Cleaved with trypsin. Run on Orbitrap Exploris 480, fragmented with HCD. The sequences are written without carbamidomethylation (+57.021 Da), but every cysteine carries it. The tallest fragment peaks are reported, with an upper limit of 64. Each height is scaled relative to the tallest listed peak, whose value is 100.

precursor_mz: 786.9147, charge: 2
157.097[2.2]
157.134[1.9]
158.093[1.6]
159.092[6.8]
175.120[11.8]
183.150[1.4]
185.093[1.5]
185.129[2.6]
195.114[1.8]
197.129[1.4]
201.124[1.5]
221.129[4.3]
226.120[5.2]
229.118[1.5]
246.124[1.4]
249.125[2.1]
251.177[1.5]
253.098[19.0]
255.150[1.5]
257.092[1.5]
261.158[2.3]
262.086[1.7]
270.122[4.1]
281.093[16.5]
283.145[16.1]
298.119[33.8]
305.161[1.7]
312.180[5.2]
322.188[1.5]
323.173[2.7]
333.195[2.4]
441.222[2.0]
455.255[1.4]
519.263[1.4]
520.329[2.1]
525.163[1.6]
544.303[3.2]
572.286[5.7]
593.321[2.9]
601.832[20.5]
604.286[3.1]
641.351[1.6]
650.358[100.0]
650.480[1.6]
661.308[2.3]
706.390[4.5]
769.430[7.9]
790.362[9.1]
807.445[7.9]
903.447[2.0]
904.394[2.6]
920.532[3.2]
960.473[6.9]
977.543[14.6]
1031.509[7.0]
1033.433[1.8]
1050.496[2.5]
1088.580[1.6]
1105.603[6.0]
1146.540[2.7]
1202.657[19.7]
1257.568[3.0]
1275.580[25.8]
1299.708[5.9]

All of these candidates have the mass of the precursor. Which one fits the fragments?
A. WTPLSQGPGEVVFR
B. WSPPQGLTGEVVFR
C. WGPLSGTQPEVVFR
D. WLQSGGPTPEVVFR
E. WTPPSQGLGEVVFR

Select B (WSPPQGLTGEVVFR). A count of matched b and y ions gives 4 for A, 12 for B, 3 for C, 4 for D and 4 for E.

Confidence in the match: near certain
Matched peaks:
y_1 +R	175.12
y_2 +F	322.19
y_4 +VV	520.33
y_6 +GE	706.39
y_7 +T	807.45
y_8 +L	920.53
y_9 +G	977.54
y_10 +Q	1105.60
y_11 +P	1202.66
y_11²⁺	601.83
y_12 +P	1299.71
y_12²⁺	650.36
y_1-NH3	158.09
y_2-NH3	305.16
y_10-NH3	1088.58
y_10-H2O²⁺	544.30
y_11-NH3²⁺	593.32
y_12-H2O²⁺	641.35
a_2	246.12
internal SP-CO	157.10
internal SP	185.09
internal PP	195.11
internal EV-CO	201.12
internal PQ	226.12
internal EV	229.12
internal PPQ	323.17
imm. W	159.09